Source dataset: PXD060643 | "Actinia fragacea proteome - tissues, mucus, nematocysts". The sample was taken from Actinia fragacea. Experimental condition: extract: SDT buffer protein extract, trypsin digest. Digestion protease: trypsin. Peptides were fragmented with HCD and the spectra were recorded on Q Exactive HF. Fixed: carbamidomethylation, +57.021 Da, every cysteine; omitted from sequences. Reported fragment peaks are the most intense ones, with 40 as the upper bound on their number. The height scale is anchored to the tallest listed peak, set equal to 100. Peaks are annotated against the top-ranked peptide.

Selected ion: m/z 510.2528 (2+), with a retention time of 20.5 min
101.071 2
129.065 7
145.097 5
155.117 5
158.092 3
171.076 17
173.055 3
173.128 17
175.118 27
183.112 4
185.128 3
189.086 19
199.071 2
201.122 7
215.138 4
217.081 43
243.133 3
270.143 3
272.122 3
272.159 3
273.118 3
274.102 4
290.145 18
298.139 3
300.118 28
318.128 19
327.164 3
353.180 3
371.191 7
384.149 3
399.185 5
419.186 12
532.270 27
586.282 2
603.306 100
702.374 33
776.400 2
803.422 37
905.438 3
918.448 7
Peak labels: 158.092 y1-NH3; 173.128 internal TV-CO; 175.118 y1; 183.112 internal TV-H2O; 185.128 internal AL; 189.086 a2; 199.071 b2-H2O; 201.122 internal TV; 215.138 internal LE-CO; 217.081 b2; 243.133 internal LE; 272.159 internal TVA; 273.118 y2-NH3; 290.145 y2; 300.118 b3-H2O; 318.128 b3; 399.185 b4-H2O; 419.186 y3; 532.270 y4; 586.282 y5-NH3; 603.306 y5; 702.374 y6; 803.422 y7; 918.448 y8
Possible sequences:
- TDTVALEDR [confident]
Modified residues: none; Molecular formula: C41H70N12O18; Precursor mass error: -2.0 ppm; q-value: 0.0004; Neutral mass: 1018.491 Da; Order taken from the database: none